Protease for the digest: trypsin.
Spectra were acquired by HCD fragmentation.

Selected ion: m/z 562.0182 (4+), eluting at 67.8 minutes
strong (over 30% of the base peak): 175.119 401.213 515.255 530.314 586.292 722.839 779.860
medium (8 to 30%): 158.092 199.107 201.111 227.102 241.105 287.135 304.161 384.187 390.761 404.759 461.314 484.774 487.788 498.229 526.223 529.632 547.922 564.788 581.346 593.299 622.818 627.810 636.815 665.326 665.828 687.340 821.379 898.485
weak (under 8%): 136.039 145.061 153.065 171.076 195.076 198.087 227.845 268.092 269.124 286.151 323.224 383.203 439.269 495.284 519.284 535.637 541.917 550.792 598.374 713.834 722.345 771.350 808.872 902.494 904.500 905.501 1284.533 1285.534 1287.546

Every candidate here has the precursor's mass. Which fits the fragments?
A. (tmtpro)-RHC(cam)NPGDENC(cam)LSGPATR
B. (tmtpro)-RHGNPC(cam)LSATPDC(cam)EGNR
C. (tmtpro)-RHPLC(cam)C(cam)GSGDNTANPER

C, (tmtpro)-RHPLC(cam)C(cam)GSGDNTANPER. b and y ions matched: 3 for A, 3 for B and 17 for C.

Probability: 0.99
Interpreted peaks: 175.119 (y1), 304.161 (y2), 401.213 (y3), 201.111 (y3²⁺), 515.255 (y4), 586.292 (y5), 687.340 (y6), 461.314 (b1), 598.374 (b2), 404.759 (b4²⁺), 484.774 (b5²⁺), 564.788 (b6²⁺), 593.299 (b7²⁺), 636.815 (b8²⁺), 665.326 (b9²⁺), 722.839 (b10²⁺), 779.860 (b11²⁺), 158.092 (y1-NH3), 286.151 (y2-H2O), 287.135 (y2-NH3), 383.203 (y3-H2O), 384.187 (y3-NH3), 498.229 (y4-NH3), 581.346 (b2-NH3), 627.810 (b8-H2O²⁺), 713.834 (b10-H2O²⁺), 771.350 (b11-NH3²⁺), 821.379 (b12-H2O²⁺), 145.061 (internal-GS), 199.107 (internal-PE-CO), 227.102 (internal-PE), 665.828 (b9²⁺ M+1)